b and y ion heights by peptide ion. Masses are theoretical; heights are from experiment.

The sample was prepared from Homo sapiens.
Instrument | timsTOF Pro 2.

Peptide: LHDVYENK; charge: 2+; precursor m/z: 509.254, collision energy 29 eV
251.150	999 = b2
366.177	500 = b3
465.246	180 = b4
553.262	694 = y4
628.309	458 = b5
652.330	153 = y5
767.357	153 = y6
904.416	139 = y7

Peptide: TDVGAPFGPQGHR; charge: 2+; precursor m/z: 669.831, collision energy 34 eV
217.082	376 = b2
312.178	270 = y2
316.150	435 = b3
369.199	540 = y3
373.172	306 = b4
444.209	999 = b5
497.258	505 = y4
594.311	294 = y5
651.332	317 = y6
798.401	494 = y7
895.453	893 = y8
1023.512	717 = y10

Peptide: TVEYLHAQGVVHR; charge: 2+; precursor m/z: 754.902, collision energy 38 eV
312.178	325 = y2
330.166	999 = b3
411.246	287 = y3
493.229	512 = b4
510.315	500 = y4
567.336	649 = y5
606.313	300 = b5
695.395	387 = y6
743.372	262 = b6
766.432	649 = y7
814.409	300 = b7
903.491	512 = y8
942.468	687 = b8
999.489	137 = b9
1016.575	512 = y9
1179.638	262 = y10

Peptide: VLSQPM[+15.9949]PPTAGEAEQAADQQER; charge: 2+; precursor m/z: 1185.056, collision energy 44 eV
428.250	629 = b4
432.220	506 = y3
560.279	123 = y4
672.339	679 = b6
675.306	160 = y5
746.343	469 = y6
817.380	407 = y7
945.438	999 = y8
1038.529	308 = b10
1274.561	579 = y11
1697.773	247 = y16

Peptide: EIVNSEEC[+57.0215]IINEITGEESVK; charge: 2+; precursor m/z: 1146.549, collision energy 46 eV
243.134	333 = b2
333.213	316 = y3
342.202	200 = b3
456.245	416 = b4
462.256	191 = y4
543.277	425 = b5
591.298	216 = y5
648.320	325 = y6
672.320	416 = b6
749.368	999 = y7
801.362	300 = b7
862.452	125 = y8
961.393	283 = b8
991.494	100 = y9
1074.477	83 = b9
1105.537	183 = y10
1187.561	92 = b10
1218.621	475 = y11
1491.736	100 = y13

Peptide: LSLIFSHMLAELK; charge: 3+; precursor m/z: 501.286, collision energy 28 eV
314.207	291 = b3
389.239	406 = y3
421.234	489 = y7^2
460.277	229 = y4
464.750	500 = y8^2
538.284	375 = y9^2
594.826	999 = y10^2
651.368	114 = y11^2
694.884	354 = y12^2
704.401	500 = y6
841.460	395 = y7
928.492	291 = y8
929.491	260 = b8
1075.560	250 = y9
1188.645	114 = y10

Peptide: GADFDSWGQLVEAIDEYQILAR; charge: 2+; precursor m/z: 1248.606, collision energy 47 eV
359.240	227 = y3
472.324	500 = y4
600.383	227 = y5
779.299	999 = b7
892.489	227 = y7
964.380	590 = b9
1077.464	227 = b10
1191.637	931 = y10

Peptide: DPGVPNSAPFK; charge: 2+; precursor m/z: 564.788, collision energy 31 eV
213.087	129 = b2
270.108	807 = b3
294.181	197 = y2
369.177	115 = b4
391.234	341 = y3
462.271	104 = y4
466.230	27 = b5
549.303	108 = y5
663.346	118 = y6
667.305	47 = b7
738.342	47 = b8
760.399	999 = y7
859.467	25 = y8
916.489	52 = y9

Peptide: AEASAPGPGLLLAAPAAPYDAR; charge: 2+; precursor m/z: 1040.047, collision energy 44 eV
430.193	999 = b5
621.299	815 = y5
738.342	369 = b9
851.426	200 = b10
860.426	553 = y8
931.463	553 = y9
964.510	415 = b11
1148.631	522 = b13

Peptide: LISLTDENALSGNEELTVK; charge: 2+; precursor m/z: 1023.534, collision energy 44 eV
227.175	661 = b2
246.181	999 = y2
347.229	610 = y3
460.313	272 = y4
528.339	493 = b5
643.366	597 = b6
718.398	649 = y6
772.409	363 = b7
832.441	285 = y7
889.463	324 = y8
957.489	143 = b9
976.495	337 = y9
1619.776	272 = y15

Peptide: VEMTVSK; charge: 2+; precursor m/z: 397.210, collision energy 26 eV
229.118	287 = b2
234.145	199 = y2
333.213	371 = y3
360.159	234 = b3
434.261	279 = y4
461.206	243 = b4
565.301	999 = y5
647.307	93 = b6
694.344	433 = y6

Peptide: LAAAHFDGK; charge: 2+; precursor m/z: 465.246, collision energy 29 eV
204.134	305 = y2
256.166	701 = b3
319.161	177 = y3
327.203	170 = b4
464.262	333 = b5
466.230	737 = y4
603.289	539 = y5
611.330	78 = b6
674.326	404 = y6
726.357	453 = b7
745.363	999 = y7
783.378	290 = b8
816.400	638 = y8

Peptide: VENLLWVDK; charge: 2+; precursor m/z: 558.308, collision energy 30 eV
229.118	161 = b2
262.140	535 = y2
343.161	553 = b3
361.208	410 = y3
456.245	125 = b4
547.287	803 = y4
569.329	392 = b5
660.372	999 = y5
755.409	149 = b6
773.456	327 = y6
887.499	725 = y7
1016.541	333 = y8

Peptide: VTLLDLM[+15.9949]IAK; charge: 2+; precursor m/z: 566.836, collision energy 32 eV
201.123	505 = b2
314.207	547 = b3
331.234	558 = y3
427.292	442 = b4
478.269	421 = y4
542.318	431 = b5
591.353	358 = y5
706.380	662 = y6
819.464	999 = y7
932.549	473 = y8
1033.596	294 = y9